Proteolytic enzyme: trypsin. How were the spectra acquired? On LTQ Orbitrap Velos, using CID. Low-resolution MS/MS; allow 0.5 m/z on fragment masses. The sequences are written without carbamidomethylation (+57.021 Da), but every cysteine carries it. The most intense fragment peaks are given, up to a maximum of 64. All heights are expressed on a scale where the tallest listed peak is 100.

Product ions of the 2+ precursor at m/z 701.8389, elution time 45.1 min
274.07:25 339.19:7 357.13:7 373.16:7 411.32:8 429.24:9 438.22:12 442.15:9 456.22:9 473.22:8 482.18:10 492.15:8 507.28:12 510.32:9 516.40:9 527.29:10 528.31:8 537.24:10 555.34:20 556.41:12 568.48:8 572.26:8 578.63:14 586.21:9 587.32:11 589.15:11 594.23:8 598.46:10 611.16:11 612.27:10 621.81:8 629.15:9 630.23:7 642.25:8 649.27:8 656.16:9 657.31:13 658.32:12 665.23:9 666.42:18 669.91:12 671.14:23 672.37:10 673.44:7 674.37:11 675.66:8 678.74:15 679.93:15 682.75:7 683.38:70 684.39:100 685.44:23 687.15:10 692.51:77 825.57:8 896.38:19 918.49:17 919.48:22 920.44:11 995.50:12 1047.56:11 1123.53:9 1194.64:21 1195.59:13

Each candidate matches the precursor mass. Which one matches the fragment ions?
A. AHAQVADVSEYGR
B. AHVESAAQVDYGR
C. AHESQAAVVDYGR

A
Looking at matched b and y ions, we get 10 for A, 4 for B and 4 for C.

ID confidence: very high
Annotated peaks:
b5 507.28
y5-NH3 594.23
y5 611.16
y12(2+) 666.42
precursor-H2O(2+) 692.51
y8 896.38
y9 995.50
y10 1123.53
y11 1194.64
y11 isotope 1195.59